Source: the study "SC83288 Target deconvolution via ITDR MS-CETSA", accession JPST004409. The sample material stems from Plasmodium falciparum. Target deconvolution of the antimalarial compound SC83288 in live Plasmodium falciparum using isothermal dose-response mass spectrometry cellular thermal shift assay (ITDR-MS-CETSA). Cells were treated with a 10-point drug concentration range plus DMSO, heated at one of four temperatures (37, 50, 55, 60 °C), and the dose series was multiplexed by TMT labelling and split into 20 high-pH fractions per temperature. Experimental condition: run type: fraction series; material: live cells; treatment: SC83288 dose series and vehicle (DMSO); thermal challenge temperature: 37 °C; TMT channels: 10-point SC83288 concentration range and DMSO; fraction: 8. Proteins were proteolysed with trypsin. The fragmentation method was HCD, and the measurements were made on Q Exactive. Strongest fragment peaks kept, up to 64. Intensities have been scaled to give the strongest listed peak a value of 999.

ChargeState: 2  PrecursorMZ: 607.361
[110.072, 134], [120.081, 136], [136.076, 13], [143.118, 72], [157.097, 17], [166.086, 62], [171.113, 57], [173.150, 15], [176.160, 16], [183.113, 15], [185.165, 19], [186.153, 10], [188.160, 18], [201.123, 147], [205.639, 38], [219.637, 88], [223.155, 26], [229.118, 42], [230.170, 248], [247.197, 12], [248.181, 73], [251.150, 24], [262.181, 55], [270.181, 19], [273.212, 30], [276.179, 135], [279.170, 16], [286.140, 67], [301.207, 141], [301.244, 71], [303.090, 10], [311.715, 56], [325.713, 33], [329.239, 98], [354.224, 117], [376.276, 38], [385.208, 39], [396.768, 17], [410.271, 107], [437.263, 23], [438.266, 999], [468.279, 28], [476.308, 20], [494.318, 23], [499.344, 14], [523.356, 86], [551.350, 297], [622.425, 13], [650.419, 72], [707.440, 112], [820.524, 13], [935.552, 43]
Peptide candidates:
1) [+229.1629]-AHIVGIDIF (confident, 99%)
Backbone bonds with an ion: 8 of 8
Protein match: Eukaryotic translation initiation factor 5A (eIF-5A, Q8MX76)
Species: Plasmodium falciparum
Termini: one end was not made by the enzyme
Order not fixed by the main ion series: none
Peak annotations: 166.086 = y1+, 279.170 = y2+, 301.207 = b1+, 438.266 = b2+, 551.350 = b3+, 650.419 = b4+, 325.713 = b4++, 707.440 = b5+, 354.224 = b5++, 820.524 = b6+, 935.552 = b7+, 468.279 = b7++, 273.212 = a1+, 410.271 = a2+, 523.356 = a3+, 622.425 = a4+, 143.118 = int GI-CO, 157.097 = int VG, 171.113 = int GI, 201.123 = int ID-CO, 223.155 = int HI-CO, 229.118 = int ID, 251.150 = int HI, 270.181 = int IVG, 286.140 = int GID, 385.208 = int VGID, 110.072 = immonium H, 120.081 = immonium F, 230.170 = intact tag